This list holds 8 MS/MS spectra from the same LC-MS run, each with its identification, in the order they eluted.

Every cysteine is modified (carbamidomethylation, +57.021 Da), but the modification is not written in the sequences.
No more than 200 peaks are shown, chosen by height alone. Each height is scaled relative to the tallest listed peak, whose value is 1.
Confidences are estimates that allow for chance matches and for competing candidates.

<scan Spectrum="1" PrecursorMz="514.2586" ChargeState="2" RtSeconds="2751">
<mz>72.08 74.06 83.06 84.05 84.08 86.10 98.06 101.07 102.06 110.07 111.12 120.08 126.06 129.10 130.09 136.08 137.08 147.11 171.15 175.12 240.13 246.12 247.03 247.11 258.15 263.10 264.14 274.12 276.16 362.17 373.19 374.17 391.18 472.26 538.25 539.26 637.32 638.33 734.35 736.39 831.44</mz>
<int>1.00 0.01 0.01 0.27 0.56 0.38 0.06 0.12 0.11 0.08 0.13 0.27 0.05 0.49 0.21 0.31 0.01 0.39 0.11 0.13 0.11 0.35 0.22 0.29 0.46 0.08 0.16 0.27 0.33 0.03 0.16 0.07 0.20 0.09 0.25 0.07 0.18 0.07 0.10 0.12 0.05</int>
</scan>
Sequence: QYVVFDEK
Confidence in the match: very strong, 99%
Competing matches: none
Formula: C48H70N10O15
Monoisotopic mass: 1026.5022 Da
Neutral mass: 1026.503 Da
Peaks accounted for:
mz,ion
72.08,imm(V)
84.08,imm(K-NH3)
129.10,y1-H2O
258.15,y2-H2O
147.11,y1
276.16,y2
136.08,imm(Y)
274.12,b2-H2O
84.05,imm(E-H2O)
120.08,imm(F)
538.25,y4
130.09,y1-NH3
391.18,y3
637.32,y5
373.19,b3-H2O
264.14,a2
101.07,a1
736.39,y6
102.06,imm(E)
734.35,b6-H2O
472.26,b4-H2O
263.10,internal FD
539.26,y4 iso1
638.33,y5 iso1
374.17,b3-NH3
362.17,internal VFD
137.08,imm(Y) iso1

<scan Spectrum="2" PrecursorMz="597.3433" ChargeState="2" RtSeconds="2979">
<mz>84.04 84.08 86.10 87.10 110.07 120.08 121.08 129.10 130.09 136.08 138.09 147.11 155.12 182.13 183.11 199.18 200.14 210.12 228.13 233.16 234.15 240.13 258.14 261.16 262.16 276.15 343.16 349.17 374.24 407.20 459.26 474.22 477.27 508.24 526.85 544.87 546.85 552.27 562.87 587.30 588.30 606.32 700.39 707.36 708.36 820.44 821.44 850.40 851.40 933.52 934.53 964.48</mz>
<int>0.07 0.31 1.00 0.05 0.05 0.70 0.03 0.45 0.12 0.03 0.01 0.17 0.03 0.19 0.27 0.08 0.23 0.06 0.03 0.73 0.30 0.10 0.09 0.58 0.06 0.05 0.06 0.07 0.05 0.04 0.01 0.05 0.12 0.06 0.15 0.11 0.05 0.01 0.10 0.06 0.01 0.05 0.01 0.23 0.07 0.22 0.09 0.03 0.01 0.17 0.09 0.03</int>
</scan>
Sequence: LFLLTEKDSK
Confidence in the match: very strong, 99%
Competing matches: none
Formula: C55H92N12O17
Monoisotopic mass: 1192.6703 Da
Neutral mass: 1192.672 Da
Peaks accounted for:
mz,ion
86.10,imm(L/I)
233.16,a2
120.08,imm(F)
261.16,b2
129.10,y1-H2O
84.08,imm(K-NH3)
707.36,y6
820.44,y7
147.11,y1
933.52,y8
477.27,y4
130.09,y1-NH3
240.13,internal EK-H2O
258.14,internal EK
821.44,y7 iso1
934.53,y8 iso1
708.36,y6 iso1
349.17,y3
84.04,imm(E-H2O)
262.16,b2 iso1
374.24,b3
474.22,internal TEKD
87.10,imm(L/I) iso1
121.08,imm(F) iso1
588.30,y5-H2O
459.26,y4-H2O

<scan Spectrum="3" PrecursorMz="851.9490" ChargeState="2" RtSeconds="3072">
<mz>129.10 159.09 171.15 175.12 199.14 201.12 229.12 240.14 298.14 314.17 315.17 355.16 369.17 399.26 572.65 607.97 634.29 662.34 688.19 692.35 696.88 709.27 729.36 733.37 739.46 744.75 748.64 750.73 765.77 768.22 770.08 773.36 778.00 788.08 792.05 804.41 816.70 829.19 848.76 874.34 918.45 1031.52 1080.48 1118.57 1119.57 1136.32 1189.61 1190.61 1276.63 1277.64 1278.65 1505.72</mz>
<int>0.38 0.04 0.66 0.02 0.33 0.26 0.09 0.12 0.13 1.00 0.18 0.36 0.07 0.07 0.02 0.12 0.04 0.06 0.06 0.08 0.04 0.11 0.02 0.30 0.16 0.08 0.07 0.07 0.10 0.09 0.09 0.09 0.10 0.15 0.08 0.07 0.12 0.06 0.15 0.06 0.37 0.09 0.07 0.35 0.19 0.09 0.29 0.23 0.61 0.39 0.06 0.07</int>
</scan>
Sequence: VVDLSASLNAAEEEKK
Confidence in the match: very strong, 99%
Competing matches: none
Formula: C72H123N19O28
Monoisotopic mass: 1701.8785 Da
Neutral mass: 1701.883 Da
Peaks accounted for:
mz,ion
314.17,b3
171.15,a2
1276.63,y12
1277.64,y12 iso1
129.10,y1-H2O
918.45,y8
1118.57,y10
199.14,b2
733.37,y6
1189.61,y11
201.12,internal LS
1190.61,y11 iso1
1119.57,y10 iso1
315.17,b3 iso1
1031.52,y9
229.12,internal DL
804.41,y7
662.34,y5
1278.65,y12 iso2

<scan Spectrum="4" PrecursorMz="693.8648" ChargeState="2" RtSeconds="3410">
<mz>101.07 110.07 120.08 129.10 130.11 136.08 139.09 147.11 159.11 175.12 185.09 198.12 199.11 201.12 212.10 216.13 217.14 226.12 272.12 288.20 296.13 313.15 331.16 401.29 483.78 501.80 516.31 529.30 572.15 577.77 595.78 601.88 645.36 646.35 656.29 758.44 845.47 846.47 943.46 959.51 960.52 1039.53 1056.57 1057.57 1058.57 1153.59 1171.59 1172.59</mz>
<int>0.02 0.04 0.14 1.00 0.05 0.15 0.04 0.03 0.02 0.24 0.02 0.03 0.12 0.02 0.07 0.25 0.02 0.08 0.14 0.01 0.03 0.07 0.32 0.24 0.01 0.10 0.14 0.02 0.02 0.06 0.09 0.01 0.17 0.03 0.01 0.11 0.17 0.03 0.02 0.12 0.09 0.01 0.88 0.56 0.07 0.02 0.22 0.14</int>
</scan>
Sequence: SKDPNSLEDLLR
Confidence in the match: very strong, 99%
Competing matches: none
Formula: C58H99N17O22
Monoisotopic mass: 1385.7151 Da
Neutral mass: 1385.715 Da
Peaks accounted for:
mz,ion
1056.57,y9
1057.57,y9 iso1
331.16,b3
216.13,b2
401.29,y3
175.12,y1
1171.59,y10
645.36,y5
845.47,y7
1172.59,y10 iso1
516.31,y4
199.11,b2-NH3
959.51,y8
758.44,y6
960.52,y8 iso1
1058.57,y9 iso2
313.15,b3-H2O
212.10,internal PN
198.12,b2-H2O
846.47,y7 iso1
201.12,internal SL
1153.59,y10-H2O
217.14,b2 iso1
1039.53,y9-NH3
288.20,y2
656.29,internal PNSLED

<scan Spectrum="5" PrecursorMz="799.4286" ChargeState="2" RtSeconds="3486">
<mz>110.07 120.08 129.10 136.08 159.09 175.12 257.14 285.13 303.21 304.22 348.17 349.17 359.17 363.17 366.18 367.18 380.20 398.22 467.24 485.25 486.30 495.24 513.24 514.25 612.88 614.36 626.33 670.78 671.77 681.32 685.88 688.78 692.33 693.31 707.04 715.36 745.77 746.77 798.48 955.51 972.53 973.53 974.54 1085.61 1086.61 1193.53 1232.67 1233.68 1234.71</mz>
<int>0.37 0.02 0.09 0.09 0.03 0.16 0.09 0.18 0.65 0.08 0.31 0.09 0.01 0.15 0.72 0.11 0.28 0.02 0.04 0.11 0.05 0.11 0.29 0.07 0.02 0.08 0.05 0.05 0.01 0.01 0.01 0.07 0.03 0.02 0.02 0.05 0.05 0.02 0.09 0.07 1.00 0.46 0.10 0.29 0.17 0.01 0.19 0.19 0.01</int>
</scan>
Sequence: EVHFLPFNPVDKR
Confidence in the match: very strong, 99%
Competing matches: none
Formula: C75H112N20O19
Monoisotopic mass: 1596.8413 Da
Neutral mass: 1596.843 Da
Peaks accounted for:
mz,ion
972.53,y8
366.18,b3
303.21,y2
973.53,y8 iso1
110.07,imm(H)
348.17,b3-H2O
513.24,b4
1085.61,y9
1233.68,y10 iso1
1232.67,y10
285.13,internal HF
1086.61,y9 iso1
175.12,y1
485.25,a4
495.24,b4-H2O
367.18,b3 iso1
974.54,y8 iso2
349.17,b3-H2O iso1
257.14,internal HF-CO
304.22,y2 iso1
614.36,y5
955.51,y8-NH3
514.25,b4 iso1
626.33,b5
398.22,internal HFL
120.08,imm(F)
359.17,internal PFN

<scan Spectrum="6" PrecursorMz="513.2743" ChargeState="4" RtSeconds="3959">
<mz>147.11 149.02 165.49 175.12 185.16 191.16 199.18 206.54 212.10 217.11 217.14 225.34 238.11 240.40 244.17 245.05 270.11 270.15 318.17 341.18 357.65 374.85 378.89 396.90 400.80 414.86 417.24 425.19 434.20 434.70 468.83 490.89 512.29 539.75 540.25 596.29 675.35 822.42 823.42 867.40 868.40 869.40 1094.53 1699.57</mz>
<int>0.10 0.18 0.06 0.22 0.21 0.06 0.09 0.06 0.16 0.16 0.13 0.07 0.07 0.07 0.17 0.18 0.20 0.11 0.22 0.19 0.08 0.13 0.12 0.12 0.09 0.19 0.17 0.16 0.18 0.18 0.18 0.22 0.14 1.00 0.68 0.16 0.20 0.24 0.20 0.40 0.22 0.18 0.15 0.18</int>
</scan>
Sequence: ELRDHTDPNIVVMLVGNK
Confidence in the match: strong, 90%
Competing matches: none
Formula: C88H148N26O28S
Monoisotopic mass: 2049.0677 Da
Taxon: Arabidopsis thaliana
Neutral mass: 2049.068 Da
Peaks accounted for:
mz,ion
539.75,b9^2
540.25,b9^2 iso1
867.40,b7
318.17,y3
868.40,b7 iso1
434.20,b7^2
869.40,b7 iso2
417.24,y4
596.29,b10^2
425.19,b7-H2O^2
147.11,y1

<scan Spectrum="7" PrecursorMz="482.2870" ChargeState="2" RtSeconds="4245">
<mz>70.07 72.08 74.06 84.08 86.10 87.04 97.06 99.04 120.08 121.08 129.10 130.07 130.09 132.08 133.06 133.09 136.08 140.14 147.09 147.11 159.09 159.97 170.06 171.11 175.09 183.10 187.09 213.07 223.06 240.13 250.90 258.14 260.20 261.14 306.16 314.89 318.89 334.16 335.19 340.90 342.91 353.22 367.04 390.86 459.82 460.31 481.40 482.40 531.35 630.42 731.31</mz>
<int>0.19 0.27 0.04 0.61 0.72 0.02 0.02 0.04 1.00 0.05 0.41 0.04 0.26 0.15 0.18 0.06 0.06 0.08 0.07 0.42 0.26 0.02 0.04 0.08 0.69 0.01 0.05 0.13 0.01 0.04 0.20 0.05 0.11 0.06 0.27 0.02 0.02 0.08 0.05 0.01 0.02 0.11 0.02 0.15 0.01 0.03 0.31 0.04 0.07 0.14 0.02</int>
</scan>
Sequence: FWVASIIK
Confidence in the match: very strong, 98%
Competing matches: none
Formula: C49H74N10O10
Monoisotopic mass: 962.5589 Da
Neutral mass: 962.559 Da
Peaks accounted for:
mz,ion
120.08,imm(F)
86.10,imm(L/I)
84.08,imm(K-NH3)
147.11,y1
129.10,y1-H2O
306.16,a2
72.08,imm(V)
159.09,imm(W)
130.09,y1-NH3
630.42,y6
260.20,y2
334.16,b2
171.11,internal VA
531.35,y5
258.14,internal VAS
121.08,imm(F) iso1
240.13,internal VAS-H2O
460.31,y4

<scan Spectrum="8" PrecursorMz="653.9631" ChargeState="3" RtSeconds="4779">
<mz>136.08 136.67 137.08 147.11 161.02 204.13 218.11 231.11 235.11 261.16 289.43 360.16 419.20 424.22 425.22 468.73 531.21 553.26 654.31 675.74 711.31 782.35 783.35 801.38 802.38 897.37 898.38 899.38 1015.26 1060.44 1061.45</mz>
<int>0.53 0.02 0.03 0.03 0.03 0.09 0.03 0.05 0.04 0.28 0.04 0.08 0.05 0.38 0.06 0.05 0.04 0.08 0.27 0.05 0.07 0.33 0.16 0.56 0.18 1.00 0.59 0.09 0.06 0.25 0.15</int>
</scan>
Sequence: DFREYADYVFTEYGGK
Confidence in the match: very strong, 99%
Competing matches: none
Formula: C91H122N20O29
Monoisotopic mass: 1958.8687 Da
Neutral mass: 1958.867 Da
Peaks accounted for:
mz,ion
897.37,b7
898.38,b7 iso1
801.38,y7
136.08,imm(Y)
424.22,y4
782.35,b6
261.16,y3
1060.44,b8
802.38,y7 iso1
783.35,b6 iso1
1061.45,b8 iso1
204.13,y2
899.38,b7 iso2
553.26,y5
711.31,b5
425.22,y4 iso1
419.20,b3
531.21,b4-NH3
235.11,a2
137.08,imm(Y) iso1
147.11,y1

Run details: The material is from Arabidopsis thaliana. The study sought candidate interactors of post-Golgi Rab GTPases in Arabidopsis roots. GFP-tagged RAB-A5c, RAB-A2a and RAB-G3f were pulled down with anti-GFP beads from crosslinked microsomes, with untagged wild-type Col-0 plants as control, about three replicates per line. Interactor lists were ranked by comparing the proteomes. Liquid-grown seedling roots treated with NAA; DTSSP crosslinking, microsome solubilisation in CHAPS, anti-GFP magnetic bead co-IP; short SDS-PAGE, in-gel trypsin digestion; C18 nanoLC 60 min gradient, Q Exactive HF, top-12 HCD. The proteins had been digested by trypsin.